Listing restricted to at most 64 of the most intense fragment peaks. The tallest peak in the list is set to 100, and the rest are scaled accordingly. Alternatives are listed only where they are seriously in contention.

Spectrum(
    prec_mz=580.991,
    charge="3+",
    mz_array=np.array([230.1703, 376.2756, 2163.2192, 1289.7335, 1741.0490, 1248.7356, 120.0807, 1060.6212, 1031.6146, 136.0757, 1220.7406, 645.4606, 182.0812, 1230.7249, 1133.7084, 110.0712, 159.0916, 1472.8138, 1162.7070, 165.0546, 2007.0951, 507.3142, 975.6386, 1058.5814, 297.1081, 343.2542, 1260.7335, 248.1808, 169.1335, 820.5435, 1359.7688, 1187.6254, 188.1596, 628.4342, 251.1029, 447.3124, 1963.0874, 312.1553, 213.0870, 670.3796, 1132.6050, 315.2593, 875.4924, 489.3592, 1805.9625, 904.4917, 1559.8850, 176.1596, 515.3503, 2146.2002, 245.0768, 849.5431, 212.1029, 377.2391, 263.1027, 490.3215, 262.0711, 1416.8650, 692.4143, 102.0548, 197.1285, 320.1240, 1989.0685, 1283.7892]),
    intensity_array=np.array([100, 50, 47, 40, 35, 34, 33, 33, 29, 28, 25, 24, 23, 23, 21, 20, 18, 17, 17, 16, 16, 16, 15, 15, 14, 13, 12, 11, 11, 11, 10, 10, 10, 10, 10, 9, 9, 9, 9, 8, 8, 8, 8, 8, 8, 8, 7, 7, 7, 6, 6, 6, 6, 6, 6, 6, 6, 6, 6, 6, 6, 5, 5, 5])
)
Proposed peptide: (tmt)-IFQK(tmt)GESPVDY
Confidence: 99%
Competing matches: -
Modified residues: a TMT 6/10/11-plex tag on the N-terminus and a TMT 6/10/11-plex tag on K4; Molecular formula: C75[13C]8H127N15[15N]2O23; Bonds covered: 6 of 10; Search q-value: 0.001; Organism: Homo sapiens; Observed mass: 1739.951 Da
Ion assignments: 230.1703 tag ion, 1248.7356 b7+, 120.0807 imm. F, 136.0757 imm. Y, 1220.7406 a7+, 182.0812 y1+, 1230.7249 b7-H2O+, 975.6386 b4+, 297.1081 y2+, 343.2542 b1+, 312.1553 internal-PVD, 315.2593 a1+, 1559.8850 b10+, 490.3215 b2+, 102.0548 imm. E

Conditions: Organism(s): Homo sapiens. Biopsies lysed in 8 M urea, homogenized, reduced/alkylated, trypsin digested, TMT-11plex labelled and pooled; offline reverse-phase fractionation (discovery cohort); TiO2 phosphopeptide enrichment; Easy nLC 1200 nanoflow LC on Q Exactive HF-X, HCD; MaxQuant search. Sample conditions: material: esophageal biopsy; multiplexed: Barrett's esophagus, paired adjacent normal and non-Barrett's control biopsies. The digest was prepared with trypsin. Instrument of acquisition: Q Exactive HF-X. Fragment peaks have been charge-reduced to 1+ wherever their charge could be determined.